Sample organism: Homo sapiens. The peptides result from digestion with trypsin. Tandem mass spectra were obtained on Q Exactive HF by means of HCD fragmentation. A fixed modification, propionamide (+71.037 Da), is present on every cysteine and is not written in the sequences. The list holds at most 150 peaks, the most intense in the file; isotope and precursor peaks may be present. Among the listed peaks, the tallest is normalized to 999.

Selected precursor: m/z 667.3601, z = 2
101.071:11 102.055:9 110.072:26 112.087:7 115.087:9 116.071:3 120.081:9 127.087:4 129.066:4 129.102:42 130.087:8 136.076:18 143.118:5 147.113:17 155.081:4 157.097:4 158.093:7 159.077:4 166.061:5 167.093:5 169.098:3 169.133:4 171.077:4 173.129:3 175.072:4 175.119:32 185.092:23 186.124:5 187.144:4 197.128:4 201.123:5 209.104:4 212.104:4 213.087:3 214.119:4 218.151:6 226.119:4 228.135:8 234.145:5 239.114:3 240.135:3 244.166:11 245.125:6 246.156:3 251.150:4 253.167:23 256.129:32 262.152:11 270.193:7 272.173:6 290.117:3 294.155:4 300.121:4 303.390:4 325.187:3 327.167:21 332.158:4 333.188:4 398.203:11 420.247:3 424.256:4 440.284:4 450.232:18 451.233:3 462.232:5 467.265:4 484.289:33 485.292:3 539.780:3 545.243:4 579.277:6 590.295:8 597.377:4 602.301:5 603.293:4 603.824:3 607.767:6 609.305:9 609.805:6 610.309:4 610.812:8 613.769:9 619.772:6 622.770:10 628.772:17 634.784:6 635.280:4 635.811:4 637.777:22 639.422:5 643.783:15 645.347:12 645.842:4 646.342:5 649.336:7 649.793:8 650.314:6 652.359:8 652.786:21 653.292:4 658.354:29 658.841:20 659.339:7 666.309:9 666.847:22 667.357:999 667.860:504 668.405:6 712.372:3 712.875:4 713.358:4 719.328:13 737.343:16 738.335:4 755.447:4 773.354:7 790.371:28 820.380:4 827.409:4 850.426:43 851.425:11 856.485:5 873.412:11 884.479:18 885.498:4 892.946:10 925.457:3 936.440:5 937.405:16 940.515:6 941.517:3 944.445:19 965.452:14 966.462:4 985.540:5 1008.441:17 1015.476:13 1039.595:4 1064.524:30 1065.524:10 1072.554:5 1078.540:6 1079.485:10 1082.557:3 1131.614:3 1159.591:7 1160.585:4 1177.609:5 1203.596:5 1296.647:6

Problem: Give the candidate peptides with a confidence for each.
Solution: IRVDLASETSSR
Est. probability: 0.99

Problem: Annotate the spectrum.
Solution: 667.357 [p 2+]; 667.860 [p 2+ 13C]; 850.426 [y8]; 484.289 [b4]; 175.119 [y1]; 1064.524 [y10]; 658.354 [p-H2O 2+]; 253.167 [b2-NH3]; 658.841 [p-NH3 2+]; 450.232 [y4]; 884.479 [b8]; 737.343 [y7]; 965.452 [y9]; 719.328 [y7-H2O]; 262.152 [y2]; 851.425 [y8 13C]; 1065.524 [y10 13C]; 102.055 [Imm-E]; 610.812 [y11 2+]; 659.339 [p-NH3 2+ 13C]; 158.093 [y1-NH3]; 1159.591 [b11]; 270.193 [b2]; 112.087 [Imm-R-NH3]; 245.125 [y2-NH3]; 579.277 [y5]; 1072.554 [b10]; 1203.596 [y11-NH3]; 602.301 [y11-NH3 2+]; 856.485 [a8]; 985.540 [b9]; 1160.585 [b11 13C]; 467.265 [b4-NH3]; 332.158 [y3-NH3]; 966.462 [y9 13C]; 597.377 [b5]; 755.447 [b7]; 485.292 [b4 13C]; 451.233 [y4 13C]

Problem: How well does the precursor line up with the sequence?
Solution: The m/z calculates to 667.3571, so the error is +4.4 ppm.

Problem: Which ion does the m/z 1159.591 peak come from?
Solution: The ion b11 accounts for m/z 1159.591: the first 11 residues (IRVDLASETSS), charge 1+.